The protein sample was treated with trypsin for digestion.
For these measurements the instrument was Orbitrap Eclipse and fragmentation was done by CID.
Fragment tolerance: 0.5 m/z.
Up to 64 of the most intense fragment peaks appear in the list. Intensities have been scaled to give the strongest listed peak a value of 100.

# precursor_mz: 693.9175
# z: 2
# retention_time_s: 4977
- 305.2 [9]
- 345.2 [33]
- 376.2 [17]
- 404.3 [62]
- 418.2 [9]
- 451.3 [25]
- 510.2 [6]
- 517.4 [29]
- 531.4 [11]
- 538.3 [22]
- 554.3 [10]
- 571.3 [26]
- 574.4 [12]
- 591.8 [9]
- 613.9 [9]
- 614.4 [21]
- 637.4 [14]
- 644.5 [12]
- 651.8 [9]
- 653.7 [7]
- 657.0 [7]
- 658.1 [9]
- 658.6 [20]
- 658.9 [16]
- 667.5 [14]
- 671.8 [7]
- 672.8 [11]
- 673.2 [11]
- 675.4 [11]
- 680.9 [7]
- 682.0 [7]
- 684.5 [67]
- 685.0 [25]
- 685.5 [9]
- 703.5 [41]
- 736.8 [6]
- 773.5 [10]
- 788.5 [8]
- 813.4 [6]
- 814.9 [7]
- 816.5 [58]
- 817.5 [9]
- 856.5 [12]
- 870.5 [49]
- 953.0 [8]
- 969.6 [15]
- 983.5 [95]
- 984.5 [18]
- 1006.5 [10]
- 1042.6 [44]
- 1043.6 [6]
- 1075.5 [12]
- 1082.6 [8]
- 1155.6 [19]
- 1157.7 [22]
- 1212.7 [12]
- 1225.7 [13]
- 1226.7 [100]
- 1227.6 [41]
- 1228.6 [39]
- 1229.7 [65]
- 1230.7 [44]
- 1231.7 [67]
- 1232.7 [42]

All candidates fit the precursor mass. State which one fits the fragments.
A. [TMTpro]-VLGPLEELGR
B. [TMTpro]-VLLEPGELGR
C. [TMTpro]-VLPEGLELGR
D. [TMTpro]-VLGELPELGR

Choice D ([TMTpro]-VLGELPELGR).

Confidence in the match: 99%
Ions assigned: 983.5 = y9, 684.5 = y6, 404.3 = b1, 816.5 = b5, 870.5 = y8, 1042.6 = b7, 703.5 = b4, 345.2 = y3, 517.4 = b2, 571.3 = y5, 685.0 = prec-H2O++, 1155.6 = b8, 984.5 = y9 iso1, 376.2 = a1, 574.4 = b3, 1212.7 = b9, 675.4 = a4, 554.3 = y5-NH3, 817.5 = b5 iso1, 788.5 = a5, 813.4 = y7, 1043.6 = b7 iso1